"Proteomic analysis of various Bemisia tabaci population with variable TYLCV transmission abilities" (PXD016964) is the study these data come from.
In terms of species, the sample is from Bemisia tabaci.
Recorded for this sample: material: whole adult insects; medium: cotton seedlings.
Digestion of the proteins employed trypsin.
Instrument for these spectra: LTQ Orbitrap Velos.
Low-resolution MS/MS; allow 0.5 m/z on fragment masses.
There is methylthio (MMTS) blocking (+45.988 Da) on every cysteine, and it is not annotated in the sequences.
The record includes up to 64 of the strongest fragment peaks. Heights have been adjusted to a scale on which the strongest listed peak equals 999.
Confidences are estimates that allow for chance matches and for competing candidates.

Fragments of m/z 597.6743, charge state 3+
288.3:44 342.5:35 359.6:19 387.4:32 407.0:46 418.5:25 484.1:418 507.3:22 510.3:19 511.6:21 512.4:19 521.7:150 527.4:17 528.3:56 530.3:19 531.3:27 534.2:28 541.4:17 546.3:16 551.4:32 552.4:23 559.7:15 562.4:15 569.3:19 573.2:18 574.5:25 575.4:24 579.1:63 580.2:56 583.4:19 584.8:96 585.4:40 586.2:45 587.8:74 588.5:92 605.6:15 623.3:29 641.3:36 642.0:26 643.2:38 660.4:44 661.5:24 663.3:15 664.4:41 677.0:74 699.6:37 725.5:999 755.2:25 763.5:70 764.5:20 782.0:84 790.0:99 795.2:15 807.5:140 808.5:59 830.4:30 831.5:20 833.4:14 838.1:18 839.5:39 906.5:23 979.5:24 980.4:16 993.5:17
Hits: {"LDIPALIKDPQNANIR": "99%"}
Chemical formula: C79H135N23O24; Calculated monoisotopic mass: 1790.0050 Da; Precursor mass error: -2.2 ppm; Intensity explained: 55%; Bond coverage: 9 of 15; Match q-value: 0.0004; Neutral mass: 1790.001 Da; Stretches of unproven order: K8-D9, P10-N14, I15-R16
Annotation:
- 288.3: y2
- 528.3: y9++
- 584.8: y10++
- 641.3: y11++
- 677.0: y12++
- 725.5: y13++
- 484.1: y13+++
- 782.0: y14++
- 521.7: y14+++
- 839.5: y15++
- 623.3: b6
- 979.5: b9
- 980.4: b9 iso1